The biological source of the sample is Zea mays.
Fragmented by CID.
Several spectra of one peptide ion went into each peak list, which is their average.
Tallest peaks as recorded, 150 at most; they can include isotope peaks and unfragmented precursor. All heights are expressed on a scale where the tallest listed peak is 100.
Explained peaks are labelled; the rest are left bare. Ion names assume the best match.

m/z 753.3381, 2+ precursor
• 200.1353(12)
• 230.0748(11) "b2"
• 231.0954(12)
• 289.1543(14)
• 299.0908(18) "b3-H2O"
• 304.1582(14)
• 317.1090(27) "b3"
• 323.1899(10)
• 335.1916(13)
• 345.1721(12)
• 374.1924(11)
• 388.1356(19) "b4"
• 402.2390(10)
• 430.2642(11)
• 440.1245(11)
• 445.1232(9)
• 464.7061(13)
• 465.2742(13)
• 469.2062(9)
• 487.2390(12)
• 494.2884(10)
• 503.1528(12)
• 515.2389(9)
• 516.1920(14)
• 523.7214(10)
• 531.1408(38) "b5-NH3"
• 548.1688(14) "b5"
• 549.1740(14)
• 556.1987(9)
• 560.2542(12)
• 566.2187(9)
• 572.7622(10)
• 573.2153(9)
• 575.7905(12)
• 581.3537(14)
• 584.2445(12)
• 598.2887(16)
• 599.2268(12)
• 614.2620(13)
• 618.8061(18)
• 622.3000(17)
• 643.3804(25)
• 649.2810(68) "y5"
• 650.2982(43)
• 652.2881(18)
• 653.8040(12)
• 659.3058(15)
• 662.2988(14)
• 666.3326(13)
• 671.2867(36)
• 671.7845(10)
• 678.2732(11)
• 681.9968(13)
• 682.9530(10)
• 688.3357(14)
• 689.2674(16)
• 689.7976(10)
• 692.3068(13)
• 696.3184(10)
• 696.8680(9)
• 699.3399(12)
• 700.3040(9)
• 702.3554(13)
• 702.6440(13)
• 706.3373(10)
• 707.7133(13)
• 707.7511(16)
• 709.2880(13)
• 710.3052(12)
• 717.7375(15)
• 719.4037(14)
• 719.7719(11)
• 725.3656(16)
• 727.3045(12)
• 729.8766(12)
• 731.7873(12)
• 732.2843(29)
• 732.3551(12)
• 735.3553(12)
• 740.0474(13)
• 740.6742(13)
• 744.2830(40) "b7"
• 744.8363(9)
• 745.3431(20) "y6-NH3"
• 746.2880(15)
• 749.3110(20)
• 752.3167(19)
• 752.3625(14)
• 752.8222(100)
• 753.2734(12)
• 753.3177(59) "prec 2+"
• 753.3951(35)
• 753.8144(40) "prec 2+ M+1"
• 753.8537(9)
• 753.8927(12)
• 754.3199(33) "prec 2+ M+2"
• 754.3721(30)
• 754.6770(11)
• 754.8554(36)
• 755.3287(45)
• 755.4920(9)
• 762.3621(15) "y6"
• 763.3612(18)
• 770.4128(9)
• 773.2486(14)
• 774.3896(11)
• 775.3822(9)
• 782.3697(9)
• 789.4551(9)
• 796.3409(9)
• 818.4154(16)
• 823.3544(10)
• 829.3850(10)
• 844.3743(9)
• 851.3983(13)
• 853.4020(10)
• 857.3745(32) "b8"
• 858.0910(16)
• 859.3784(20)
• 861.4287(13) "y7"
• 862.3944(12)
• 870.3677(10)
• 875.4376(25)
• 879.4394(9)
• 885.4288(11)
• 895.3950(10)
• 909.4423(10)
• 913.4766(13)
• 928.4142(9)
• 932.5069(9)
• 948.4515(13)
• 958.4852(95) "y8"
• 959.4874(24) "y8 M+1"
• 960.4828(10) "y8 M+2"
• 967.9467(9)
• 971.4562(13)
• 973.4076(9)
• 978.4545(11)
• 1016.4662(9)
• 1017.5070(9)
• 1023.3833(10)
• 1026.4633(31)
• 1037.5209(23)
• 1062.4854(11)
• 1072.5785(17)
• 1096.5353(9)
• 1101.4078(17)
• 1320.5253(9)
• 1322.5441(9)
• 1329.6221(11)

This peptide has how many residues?
13 residues.

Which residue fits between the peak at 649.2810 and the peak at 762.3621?
Gap: 113.0811 | Match: leucine or isoleucine (L/I) | Residue mass: 113.0841

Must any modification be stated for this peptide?
Yes; carbamidomethylation on C5.

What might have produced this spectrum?
DNSAC(+57.02)PVIPDDFR
Estimated confidence: 99%

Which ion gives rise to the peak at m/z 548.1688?
The identity of the m/z 548.1688 peak is b5: the first 5 residues (DNSAC), charge 1+.

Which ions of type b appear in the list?
b2, b3, b4, b5, b7 and b8.

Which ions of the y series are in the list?
y5, y6, y7 and y8.